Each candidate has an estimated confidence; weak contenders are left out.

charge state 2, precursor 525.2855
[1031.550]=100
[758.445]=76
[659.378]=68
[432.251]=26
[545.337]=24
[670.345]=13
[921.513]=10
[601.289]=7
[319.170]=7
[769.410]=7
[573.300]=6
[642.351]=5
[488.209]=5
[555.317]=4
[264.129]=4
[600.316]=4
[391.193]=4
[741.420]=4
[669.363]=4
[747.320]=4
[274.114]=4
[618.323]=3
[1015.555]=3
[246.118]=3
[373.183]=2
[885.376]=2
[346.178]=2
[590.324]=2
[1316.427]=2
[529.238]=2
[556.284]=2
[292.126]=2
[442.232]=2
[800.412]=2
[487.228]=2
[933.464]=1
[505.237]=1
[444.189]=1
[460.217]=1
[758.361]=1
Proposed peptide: QYVNILSGR (99%)
Modified residues: none
Precursor mass error: -9.6 ppm
Explained intensity: 62%
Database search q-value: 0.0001
Source protein: ATP-dependent 6-phosphofructokinase (PDIGIT_LOCUS13410, A0A9W4XTN0)
Location: 757-765
Order not shown by the fragments: S7-R9
Ions assigned: a2 264.129; b2-H2O 274.114; b2 292.126; y3 319.170; b3-H2O 373.183; b3 391.193; y4 432.251; b4-H2O 487.228; b4-NH3 488.209; b4 505.237; y5 545.337; a5 590.324; b5-H2O 600.316; b5-NH3 601.289; b5 618.323; y6-NH3 642.351; y6 659.378; y7-NH3 741.420; y7 758.445; b7-H2O 800.412; y8 921.513

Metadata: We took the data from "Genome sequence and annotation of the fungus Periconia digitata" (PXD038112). The specimen is from Periconia digitata. The sample: strain: Y3 (CNCM I-4278); material: mycelium. Digestion: trypsin. Tandem mass spectra were obtained on timsTOF Pro.